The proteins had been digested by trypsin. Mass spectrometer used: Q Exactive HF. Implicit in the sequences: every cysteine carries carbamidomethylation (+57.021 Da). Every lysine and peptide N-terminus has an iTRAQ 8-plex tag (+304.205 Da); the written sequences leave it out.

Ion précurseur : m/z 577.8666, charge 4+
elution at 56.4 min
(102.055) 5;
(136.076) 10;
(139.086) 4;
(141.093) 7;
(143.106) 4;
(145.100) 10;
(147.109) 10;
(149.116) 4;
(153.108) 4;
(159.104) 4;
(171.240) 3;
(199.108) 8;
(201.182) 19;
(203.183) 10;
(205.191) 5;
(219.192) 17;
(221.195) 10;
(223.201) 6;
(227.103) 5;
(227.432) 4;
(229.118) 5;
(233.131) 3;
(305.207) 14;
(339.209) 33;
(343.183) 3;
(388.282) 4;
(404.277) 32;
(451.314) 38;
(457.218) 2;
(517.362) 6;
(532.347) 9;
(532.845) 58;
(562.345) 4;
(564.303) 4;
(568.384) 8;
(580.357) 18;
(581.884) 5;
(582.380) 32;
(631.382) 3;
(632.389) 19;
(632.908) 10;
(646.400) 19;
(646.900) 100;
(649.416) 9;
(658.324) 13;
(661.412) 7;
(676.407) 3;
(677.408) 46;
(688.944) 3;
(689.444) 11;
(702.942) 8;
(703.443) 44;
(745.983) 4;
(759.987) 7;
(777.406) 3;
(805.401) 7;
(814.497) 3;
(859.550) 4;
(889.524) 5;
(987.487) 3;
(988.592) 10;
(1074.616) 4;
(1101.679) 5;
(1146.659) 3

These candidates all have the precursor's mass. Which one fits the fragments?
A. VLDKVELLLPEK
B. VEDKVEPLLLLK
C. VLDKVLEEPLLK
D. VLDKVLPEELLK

Answer A: VLDKVELLLPEK.

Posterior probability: 0.99
Peak identities:
* 646.900 = b6²⁺
* 532.845 = b4²⁺
* 677.408 = y3
* 703.443 = b7²⁺
* 451.314 = y1
* 339.209 = y3²⁺
* 582.380 = b5²⁺
* 404.277 = b1
* 632.389 = b3
* 580.357 = y2
* 199.108 = internal-PE-CO
* 759.987 = b8²⁺
* 661.412 = internal-LDK
* 517.362 = b2
* 102.055 = immonium E
* 229.118 = internal-LD
* 227.103 = internal-PE
* 562.345 = y2-H2O